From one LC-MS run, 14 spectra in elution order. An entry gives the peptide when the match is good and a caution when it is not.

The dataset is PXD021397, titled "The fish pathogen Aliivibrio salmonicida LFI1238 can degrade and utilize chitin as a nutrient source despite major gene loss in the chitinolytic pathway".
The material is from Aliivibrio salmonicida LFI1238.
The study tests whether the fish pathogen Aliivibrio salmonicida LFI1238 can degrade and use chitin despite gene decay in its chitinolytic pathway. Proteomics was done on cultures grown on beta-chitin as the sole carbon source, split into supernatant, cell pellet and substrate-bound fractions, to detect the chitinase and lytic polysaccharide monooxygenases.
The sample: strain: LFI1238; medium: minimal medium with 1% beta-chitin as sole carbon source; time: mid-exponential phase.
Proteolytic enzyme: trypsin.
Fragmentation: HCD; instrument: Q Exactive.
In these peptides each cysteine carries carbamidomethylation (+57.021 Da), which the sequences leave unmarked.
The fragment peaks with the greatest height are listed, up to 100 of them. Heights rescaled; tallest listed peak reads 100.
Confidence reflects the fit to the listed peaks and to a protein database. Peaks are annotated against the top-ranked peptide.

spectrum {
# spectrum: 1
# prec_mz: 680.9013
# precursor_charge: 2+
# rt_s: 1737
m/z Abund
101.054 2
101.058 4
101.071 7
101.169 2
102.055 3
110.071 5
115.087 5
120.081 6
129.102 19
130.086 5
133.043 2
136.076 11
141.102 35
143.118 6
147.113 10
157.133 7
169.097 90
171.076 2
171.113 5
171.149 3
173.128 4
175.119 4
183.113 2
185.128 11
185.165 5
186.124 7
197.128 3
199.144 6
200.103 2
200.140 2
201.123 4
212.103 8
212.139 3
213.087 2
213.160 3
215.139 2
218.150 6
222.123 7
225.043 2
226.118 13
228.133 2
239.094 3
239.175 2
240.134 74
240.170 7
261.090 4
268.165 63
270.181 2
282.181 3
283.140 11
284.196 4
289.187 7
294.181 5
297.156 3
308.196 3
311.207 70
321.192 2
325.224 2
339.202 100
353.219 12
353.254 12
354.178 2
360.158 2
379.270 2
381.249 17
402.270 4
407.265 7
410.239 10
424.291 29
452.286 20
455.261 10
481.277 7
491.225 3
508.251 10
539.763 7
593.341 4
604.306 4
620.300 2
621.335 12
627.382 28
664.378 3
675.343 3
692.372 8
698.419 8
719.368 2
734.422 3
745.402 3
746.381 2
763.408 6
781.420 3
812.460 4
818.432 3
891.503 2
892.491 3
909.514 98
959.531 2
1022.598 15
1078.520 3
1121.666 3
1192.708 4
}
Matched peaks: none made
Putative peptide: unidentified

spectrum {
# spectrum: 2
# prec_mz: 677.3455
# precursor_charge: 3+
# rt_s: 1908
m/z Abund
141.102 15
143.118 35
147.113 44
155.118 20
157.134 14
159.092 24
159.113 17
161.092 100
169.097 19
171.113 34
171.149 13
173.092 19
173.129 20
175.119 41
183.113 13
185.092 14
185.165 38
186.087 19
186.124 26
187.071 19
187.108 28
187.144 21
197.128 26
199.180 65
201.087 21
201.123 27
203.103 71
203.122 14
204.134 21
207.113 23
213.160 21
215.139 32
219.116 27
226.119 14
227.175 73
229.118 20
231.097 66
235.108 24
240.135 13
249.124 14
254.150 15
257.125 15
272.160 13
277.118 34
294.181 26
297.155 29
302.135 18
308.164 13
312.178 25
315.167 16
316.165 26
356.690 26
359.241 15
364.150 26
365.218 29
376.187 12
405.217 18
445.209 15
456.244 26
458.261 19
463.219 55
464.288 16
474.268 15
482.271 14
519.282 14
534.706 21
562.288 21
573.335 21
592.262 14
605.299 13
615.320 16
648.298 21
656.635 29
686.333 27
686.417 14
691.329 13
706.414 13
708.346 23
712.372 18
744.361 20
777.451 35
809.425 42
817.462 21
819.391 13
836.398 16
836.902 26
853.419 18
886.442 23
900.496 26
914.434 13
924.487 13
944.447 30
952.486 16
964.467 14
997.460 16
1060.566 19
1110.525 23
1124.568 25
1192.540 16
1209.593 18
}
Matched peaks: none made
Putative peptide: not identified

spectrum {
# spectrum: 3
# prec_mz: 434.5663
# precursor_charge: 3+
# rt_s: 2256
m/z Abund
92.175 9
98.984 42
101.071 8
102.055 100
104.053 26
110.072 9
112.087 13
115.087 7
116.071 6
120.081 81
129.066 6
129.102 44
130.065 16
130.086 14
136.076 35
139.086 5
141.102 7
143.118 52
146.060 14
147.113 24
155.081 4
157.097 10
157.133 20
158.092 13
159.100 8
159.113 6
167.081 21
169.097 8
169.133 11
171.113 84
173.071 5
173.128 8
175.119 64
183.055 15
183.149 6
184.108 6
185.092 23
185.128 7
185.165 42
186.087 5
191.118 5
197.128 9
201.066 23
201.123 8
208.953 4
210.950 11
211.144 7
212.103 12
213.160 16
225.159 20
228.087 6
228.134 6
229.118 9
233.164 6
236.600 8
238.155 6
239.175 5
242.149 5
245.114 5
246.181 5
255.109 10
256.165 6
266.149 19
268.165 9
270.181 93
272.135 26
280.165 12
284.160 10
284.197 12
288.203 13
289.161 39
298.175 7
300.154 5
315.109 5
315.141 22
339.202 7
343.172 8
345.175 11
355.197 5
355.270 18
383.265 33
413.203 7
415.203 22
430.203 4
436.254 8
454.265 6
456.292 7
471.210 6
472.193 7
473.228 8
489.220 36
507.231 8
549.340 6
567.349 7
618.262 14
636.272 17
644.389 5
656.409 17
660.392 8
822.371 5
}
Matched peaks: none made
Putative peptide: no confident match

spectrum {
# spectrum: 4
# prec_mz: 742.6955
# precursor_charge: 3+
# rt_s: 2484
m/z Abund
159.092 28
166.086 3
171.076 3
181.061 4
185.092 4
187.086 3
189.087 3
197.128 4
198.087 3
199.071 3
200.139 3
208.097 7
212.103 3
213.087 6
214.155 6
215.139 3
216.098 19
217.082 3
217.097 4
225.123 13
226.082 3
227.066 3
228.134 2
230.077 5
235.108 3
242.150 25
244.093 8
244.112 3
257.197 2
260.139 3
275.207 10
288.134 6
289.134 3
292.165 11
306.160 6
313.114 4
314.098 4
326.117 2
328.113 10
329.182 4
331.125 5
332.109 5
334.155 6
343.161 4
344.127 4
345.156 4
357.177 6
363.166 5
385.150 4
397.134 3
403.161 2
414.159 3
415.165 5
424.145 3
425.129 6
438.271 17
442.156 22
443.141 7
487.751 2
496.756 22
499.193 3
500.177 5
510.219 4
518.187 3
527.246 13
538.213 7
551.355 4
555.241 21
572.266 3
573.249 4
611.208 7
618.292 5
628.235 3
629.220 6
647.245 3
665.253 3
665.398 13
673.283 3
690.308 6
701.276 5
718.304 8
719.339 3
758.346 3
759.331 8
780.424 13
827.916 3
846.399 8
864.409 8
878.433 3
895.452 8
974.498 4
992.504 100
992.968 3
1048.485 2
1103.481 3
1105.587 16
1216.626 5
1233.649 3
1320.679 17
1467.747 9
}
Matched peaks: none made
Putative peptide: unassigned
A peptide near this m/z would explain some peaks: IQDNTWFSQLPDDNIYKK, charge 3, m/z 742.37; its peaks: b2 242.150, y2 275.207, b3 357.177, y3 438.271, y4 551.355, b5 572.266, y5 665.398, b6 758.346, y6 780.424, y7 895.452, y8 992.504, y9 1105.587, y10 1233.649, y11 1320.679, y12 1467.747

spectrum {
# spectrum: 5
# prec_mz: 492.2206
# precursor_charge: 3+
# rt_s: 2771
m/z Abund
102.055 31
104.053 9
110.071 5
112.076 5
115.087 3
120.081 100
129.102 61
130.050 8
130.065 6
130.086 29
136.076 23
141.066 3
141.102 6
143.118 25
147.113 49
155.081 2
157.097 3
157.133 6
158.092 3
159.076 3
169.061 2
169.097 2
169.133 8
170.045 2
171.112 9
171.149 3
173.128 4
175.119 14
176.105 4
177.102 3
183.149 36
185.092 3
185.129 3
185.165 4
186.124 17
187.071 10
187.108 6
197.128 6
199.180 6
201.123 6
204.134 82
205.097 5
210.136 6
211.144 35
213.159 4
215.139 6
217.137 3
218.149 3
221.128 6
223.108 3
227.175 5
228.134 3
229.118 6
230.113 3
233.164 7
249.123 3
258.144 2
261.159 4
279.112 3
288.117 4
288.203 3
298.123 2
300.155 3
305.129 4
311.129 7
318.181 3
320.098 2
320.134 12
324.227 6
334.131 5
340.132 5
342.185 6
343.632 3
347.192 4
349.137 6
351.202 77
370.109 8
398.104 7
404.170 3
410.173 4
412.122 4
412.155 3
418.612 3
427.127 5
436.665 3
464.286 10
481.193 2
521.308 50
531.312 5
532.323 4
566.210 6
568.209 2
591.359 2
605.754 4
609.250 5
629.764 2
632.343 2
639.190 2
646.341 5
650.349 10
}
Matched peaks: none made
Putative peptide: unidentified

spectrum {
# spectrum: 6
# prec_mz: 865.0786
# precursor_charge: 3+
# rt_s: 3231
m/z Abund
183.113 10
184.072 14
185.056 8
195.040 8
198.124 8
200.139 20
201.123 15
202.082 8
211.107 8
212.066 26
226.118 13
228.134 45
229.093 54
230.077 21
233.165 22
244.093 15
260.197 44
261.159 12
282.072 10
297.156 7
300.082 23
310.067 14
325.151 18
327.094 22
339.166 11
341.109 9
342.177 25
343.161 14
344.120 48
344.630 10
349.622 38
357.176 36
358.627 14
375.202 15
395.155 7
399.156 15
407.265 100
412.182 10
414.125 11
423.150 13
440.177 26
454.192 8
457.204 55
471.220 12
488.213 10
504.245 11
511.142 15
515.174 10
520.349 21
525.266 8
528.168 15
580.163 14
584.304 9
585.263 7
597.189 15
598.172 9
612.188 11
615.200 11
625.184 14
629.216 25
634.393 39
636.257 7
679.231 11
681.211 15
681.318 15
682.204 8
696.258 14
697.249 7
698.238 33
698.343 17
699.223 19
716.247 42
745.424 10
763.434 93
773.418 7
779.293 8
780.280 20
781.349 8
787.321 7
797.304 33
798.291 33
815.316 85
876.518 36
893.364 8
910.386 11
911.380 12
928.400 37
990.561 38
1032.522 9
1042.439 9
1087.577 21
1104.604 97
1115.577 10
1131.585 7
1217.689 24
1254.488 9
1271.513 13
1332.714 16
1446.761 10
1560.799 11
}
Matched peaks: none made
Putative peptide: not identified

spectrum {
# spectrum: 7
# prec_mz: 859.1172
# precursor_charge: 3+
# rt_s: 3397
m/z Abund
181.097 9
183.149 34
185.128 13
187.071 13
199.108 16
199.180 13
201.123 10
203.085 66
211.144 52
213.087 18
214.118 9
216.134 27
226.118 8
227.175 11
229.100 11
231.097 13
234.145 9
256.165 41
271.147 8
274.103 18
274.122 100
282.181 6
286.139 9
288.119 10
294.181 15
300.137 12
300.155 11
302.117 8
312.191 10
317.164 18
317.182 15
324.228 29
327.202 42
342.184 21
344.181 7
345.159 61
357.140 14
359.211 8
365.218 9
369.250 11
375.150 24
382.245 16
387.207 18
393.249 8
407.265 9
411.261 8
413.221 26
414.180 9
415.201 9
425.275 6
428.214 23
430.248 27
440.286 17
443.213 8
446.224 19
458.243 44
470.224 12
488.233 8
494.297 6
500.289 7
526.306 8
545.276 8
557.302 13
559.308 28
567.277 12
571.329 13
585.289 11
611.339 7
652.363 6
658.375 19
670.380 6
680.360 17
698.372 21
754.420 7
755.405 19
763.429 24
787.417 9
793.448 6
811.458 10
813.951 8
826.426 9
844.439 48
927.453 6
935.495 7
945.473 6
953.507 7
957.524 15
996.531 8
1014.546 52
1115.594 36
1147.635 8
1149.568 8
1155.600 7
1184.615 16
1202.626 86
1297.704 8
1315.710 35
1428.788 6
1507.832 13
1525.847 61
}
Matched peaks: none made
Putative peptide: unknown

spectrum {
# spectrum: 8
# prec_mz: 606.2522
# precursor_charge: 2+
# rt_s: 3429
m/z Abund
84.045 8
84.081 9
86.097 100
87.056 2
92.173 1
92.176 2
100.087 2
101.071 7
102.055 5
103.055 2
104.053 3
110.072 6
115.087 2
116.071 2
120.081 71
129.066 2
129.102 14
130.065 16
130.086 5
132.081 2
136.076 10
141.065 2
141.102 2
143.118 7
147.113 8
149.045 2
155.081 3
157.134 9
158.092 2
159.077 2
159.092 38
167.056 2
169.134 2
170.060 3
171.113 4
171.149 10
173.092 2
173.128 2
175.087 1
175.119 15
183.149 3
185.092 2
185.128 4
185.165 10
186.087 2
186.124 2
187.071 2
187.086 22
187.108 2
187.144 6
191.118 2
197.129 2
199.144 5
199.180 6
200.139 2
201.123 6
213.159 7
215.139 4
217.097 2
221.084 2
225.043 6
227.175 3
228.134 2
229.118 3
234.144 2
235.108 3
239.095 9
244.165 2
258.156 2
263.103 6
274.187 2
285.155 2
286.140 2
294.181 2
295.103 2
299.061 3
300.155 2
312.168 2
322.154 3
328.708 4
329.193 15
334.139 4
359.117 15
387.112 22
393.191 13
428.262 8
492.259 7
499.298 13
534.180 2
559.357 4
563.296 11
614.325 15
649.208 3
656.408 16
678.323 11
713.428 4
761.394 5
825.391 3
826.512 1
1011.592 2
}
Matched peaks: none made
Putative peptide: unidentified

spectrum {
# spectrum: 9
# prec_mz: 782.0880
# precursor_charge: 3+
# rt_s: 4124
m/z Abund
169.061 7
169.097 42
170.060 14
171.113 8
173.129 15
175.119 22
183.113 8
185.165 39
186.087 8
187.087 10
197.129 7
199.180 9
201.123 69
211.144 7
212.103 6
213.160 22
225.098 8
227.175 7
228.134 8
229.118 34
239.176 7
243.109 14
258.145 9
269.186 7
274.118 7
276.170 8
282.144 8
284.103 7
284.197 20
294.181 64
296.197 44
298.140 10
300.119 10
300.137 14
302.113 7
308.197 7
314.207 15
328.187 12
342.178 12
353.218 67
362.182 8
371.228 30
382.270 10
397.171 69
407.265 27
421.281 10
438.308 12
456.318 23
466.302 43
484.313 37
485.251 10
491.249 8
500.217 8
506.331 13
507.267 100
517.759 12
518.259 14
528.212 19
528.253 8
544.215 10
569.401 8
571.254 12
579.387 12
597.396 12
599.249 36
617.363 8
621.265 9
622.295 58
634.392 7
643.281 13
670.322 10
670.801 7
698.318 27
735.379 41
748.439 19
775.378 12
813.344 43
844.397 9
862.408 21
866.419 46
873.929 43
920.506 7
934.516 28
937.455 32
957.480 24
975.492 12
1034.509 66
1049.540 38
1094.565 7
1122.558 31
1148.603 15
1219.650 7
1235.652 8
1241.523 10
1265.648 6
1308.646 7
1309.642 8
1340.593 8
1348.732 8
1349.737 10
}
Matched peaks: none made
Putative peptide: not identified
A peptide near this m/z would explain some peaks: ISLLGIPPSDMAVDWNQVIFK, charge 3, m/z 781.75; its peaks: b2 201.123, y2 294.181, b3 314.207, y3 407.265, b5 484.313, y4 506.331, b6 597.396, y5 634.392, y6 748.439, y7 934.516, y8 1049.540, y9 1148.603, y10 1219.650

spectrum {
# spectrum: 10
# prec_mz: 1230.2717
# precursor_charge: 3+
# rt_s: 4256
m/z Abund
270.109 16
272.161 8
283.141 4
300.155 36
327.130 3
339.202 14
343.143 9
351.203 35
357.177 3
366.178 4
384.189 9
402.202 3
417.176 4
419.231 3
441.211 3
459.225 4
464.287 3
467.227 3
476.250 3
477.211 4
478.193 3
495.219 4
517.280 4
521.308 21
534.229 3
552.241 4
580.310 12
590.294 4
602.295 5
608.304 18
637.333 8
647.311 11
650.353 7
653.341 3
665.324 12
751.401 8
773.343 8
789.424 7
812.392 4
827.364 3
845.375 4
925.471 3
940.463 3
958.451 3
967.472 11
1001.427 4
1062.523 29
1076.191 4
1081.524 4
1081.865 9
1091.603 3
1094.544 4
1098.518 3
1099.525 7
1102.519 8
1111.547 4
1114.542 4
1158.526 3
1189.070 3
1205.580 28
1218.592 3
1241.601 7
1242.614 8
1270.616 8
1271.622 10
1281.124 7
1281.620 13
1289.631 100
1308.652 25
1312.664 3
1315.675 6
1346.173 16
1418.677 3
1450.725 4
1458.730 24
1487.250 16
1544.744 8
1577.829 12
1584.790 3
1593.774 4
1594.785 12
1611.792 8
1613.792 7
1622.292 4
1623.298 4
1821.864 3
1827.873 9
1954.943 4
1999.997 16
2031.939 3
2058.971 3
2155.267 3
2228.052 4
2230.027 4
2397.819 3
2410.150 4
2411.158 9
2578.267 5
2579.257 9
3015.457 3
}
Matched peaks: none made
Putative peptide: no confident match

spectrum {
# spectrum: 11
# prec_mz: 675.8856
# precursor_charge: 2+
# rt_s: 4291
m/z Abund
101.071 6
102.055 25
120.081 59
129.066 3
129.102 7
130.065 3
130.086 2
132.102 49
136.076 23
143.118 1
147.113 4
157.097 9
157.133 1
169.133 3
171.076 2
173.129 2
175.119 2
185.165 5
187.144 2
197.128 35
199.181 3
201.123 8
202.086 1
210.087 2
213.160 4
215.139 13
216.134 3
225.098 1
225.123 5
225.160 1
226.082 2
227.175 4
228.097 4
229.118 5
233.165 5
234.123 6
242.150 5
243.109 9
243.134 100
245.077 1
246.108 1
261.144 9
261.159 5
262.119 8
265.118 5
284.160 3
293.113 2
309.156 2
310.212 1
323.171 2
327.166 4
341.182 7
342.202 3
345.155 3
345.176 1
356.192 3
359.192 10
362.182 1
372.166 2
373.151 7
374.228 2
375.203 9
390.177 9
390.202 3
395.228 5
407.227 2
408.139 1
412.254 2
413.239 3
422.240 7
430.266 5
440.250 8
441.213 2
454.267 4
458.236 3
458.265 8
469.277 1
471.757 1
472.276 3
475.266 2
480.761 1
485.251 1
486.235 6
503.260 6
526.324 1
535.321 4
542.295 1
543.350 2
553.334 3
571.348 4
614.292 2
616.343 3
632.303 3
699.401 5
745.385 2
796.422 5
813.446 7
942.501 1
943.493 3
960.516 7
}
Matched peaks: none made
Putative peptide: not identified

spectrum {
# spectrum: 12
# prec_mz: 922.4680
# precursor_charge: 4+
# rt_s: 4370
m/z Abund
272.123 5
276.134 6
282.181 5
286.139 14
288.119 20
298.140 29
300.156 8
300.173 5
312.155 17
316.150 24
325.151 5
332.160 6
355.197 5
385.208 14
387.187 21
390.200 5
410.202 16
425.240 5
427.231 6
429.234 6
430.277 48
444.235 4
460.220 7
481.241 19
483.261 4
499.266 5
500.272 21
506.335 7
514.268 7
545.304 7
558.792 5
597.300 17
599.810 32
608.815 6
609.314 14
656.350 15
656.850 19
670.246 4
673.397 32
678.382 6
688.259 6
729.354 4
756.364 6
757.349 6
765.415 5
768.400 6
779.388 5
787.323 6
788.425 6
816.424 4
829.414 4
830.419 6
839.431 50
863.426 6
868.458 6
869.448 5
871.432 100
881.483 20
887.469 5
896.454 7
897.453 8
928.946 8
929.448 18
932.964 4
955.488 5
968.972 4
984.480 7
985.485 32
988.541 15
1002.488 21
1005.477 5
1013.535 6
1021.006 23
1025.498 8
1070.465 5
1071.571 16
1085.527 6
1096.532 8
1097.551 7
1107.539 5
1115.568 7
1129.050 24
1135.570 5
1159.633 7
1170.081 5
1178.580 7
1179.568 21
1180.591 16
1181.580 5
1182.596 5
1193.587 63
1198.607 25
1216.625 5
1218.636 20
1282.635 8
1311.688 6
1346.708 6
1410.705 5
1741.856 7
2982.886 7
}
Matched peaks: none made
Putative peptide: no confident match

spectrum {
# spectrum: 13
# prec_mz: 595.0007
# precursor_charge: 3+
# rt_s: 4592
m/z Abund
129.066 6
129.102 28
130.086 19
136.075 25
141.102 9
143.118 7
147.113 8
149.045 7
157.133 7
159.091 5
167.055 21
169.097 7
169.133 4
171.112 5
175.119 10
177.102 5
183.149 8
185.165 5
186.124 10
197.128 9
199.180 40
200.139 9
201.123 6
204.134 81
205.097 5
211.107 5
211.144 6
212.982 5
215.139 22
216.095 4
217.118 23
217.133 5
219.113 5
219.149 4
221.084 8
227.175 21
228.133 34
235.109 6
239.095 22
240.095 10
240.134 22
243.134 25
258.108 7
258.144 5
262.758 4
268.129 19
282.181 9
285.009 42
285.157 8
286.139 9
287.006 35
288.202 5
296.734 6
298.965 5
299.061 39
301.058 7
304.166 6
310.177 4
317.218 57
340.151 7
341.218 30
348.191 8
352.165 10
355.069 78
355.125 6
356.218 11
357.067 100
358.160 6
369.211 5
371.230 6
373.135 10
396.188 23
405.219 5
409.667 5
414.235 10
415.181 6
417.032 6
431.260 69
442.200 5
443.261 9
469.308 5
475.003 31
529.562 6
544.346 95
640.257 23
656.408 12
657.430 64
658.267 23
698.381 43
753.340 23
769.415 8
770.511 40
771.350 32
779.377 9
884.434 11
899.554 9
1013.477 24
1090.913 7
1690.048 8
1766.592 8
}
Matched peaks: none made
Putative peptide: unidentified

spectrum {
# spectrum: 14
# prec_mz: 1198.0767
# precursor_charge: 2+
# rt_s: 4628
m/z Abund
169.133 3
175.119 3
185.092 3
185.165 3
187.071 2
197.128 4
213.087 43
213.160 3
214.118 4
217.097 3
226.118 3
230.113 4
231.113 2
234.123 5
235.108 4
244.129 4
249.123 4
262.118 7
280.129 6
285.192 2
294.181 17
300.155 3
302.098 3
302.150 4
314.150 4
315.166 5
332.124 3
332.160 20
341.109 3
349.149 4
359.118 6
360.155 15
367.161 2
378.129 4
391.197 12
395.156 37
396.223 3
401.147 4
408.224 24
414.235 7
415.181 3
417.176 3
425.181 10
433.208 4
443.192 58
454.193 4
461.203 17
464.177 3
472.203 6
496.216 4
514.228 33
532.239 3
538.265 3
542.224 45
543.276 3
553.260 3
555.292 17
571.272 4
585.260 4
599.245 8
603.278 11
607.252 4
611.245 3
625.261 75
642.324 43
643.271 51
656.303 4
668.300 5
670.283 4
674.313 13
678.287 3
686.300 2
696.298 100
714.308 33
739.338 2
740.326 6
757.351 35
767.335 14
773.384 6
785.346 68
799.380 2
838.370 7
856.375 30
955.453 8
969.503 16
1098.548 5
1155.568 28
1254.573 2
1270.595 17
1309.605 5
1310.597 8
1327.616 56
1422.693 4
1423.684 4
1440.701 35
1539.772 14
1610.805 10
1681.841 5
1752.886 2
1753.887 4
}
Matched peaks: none made
Putative peptide: not identified